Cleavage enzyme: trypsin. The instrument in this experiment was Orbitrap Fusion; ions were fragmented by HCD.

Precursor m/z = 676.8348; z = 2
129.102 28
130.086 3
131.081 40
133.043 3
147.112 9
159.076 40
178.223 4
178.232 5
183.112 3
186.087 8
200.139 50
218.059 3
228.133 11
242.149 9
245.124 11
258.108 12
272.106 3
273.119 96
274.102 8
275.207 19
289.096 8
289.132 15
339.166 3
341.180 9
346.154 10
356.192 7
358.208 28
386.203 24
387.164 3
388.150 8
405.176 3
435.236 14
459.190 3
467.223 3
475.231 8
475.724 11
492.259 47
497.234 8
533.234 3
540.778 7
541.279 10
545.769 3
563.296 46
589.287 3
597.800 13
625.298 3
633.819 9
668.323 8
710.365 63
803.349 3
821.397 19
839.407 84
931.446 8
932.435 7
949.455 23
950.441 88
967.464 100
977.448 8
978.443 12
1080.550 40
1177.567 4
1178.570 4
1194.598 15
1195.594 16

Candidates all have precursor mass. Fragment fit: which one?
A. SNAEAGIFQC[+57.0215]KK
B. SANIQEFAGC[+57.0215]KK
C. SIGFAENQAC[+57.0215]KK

Choose B, SANIQEFAGC[+57.0215]KK. Totals of matched b and y ions: 8 for A, 15 for B and 3 for C.

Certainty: 0.99
Marked peaks: 967.464 y8, 273.119 b3, 950.441 y8-NH3, 839.407 y7, 710.365 y6, 200.139 int(NI-CO), 492.259 y4, 563.296 y5, 159.076 b2, 1080.550 y9, 131.081 a2, 358.208 a4, 129.102 y1-H2O, 386.203 b4, 949.455 y8-H2O, 821.397 y7-H2O, 275.207 y2, 1195.594 y10+i, 1194.598 y10, 289.132 int(C[+57.0215]K), 435.236 y3, 597.800 y10(2+), 258.108 int(QE), 228.133 int(NI), 245.124 a3, 475.724 y8-NH3(2+), 346.154 int(GC[+57.0215]K), 242.149 int(IQ), 147.112 y1, 186.087 int(AN), 497.234 b5-NH3, 289.096 int(AGC[+57.0215]), 668.323 precursor-NH3(2+), 475.231 y4-NH3, 540.778 y9(2+), 356.192 int(NIQ), 1178.570 y10-NH3+i, 1177.567 y10-NH3, 405.176 int(QEF), 625.298 b6-H2O, 387.164 int(QEF-H2O), 130.086 y1-NH3, 589.287 y10-NH3(2+), 218.059 int(GC[+57.0215]), 133.043 immonium C(cam)